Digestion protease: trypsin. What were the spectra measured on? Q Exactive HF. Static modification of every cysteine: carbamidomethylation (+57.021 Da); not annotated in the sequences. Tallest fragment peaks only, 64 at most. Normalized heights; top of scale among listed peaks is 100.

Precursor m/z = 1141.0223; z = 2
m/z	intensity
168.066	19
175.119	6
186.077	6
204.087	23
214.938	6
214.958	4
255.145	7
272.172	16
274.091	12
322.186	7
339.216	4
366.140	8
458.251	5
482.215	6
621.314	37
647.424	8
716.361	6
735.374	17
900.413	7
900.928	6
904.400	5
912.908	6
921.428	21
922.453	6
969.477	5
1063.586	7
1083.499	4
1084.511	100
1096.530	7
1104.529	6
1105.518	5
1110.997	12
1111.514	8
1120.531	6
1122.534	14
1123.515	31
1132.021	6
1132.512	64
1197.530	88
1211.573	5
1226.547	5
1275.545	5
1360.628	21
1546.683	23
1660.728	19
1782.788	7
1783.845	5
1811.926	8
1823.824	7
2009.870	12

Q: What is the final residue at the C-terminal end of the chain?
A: R (arginine).

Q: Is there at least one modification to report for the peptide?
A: No reportable modification.

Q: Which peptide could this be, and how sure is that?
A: AIHCPRPHDFENGEYWPR (confidence 99%)

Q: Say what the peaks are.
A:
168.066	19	n/a
175.119	6	y_1
186.077	6	n/a
204.087	23	n/a
214.938	6	n/a
214.958	4	n/a
255.145	7	y_2-NH3
272.172	16	y_2
274.091	12	n/a
322.186	7	b_3
339.216	4	n/a
366.140	8	n/a
458.251	5	y_3
482.215	6	b_4
621.314	37	y_4
647.424	8	n/a
716.361	6	n/a
735.374	17	b_6
900.413	7	y_14++
900.928	6	n/a
904.400	5	y_7-NH3
912.908	6	n/a
921.428	21	y_7
922.453	6	n/a
969.477	5	b_8
1063.586	7	n/a
1083.499	4	n/a
1084.511	100	b_9
1096.530	7	n/a
1104.529	6	n/a
1105.518	5	y_17++
1110.997	12	n/a
1111.514	8	n/a
1120.531	6	n/a
1122.534	14	n/a
1123.515	31	n/a
1132.021	6	prec-H2O++
1132.512	64	prec-NH3++
1197.530	88	y_9
1211.573	5	n/a
1226.547	5	n/a
1275.545	5	n/a
1360.628	21	b_11
1546.683	23	y_12
1660.728	19	b_14
1782.788	7	y_14-NH3
1783.845	5	n/a
1811.926	8	n/a
1823.824	7	n/a
2009.870	12	b_16

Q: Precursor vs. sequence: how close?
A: Calculation gives m/z 1141.0214, hence an error of +0.8 ppm.

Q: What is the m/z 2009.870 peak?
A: The peak at m/z 2009.870 is b_16: the first 16 residues (AIHCPRPHDFENGEYW), charge 1+.

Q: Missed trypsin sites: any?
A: None.